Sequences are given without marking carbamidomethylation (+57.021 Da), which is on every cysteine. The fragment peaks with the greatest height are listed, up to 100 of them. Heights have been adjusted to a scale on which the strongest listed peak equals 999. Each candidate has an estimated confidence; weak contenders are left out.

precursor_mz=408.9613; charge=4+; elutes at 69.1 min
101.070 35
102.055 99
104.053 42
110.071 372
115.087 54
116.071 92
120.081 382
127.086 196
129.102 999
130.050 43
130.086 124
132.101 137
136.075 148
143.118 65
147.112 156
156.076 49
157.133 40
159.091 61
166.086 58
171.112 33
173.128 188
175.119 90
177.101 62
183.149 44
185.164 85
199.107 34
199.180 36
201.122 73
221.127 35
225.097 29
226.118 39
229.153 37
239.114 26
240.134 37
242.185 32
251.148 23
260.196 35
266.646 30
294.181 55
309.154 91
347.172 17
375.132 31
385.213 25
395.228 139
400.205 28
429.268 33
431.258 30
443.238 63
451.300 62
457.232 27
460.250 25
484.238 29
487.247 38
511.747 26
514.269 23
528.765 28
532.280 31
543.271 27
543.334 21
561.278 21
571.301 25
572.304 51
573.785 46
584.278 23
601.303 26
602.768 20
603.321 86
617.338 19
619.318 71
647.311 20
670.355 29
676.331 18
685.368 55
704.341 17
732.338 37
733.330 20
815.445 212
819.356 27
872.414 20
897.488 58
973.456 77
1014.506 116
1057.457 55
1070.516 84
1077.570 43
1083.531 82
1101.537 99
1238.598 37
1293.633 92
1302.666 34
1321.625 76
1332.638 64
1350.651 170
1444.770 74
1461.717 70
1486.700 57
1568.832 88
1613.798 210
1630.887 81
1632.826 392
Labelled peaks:
ion	m/z
y1 +K	147.112
y2 +F	294.181
y3 +T	395.228
y4 +H	532.280
y4^2	266.646
y5 +S	619.318
y11^2	573.785
y12 +F	1293.633
y12^2	647.311
y13 +G	1350.651
b10^2	443.238
b11 +E	1014.506
b12 +S	1101.537
b13 +H	1238.598
b15 +TF	1486.700
y1-H2O	129.102
y1-NH3	130.086
y4-H2O	514.269
y5-H2O	601.303
y13-H2O	1332.638
y14-NH3	1461.717
b12-H2O	1083.531
b14-H2O	1321.625
a2	127.086
parent	1632.826
immonium E	102.055
immonium H	110.071
immonium F	120.081
Candidate sequences:
  GPKGFGRGGAESHTFK, 0.99
Formula: C72H109N23O21
Theoretical neutral mass: 1631.8168 Da
Error: -0.5 ppm
Explained intensity: 52%
Protein match: Cysteine-rich protein 1 (Crip1, P63254)
Residues: 62-77
Species: Mus musculus
Measured neutral mass: 1631.816 Da
Stretches of unproven order: G1-K3, G6-A10

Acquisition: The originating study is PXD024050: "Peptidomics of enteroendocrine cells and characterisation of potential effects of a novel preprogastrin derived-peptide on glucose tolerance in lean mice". Sample: Mus musculus. The peptides were not produced by a protease digestion step. The data come from Q Exactive.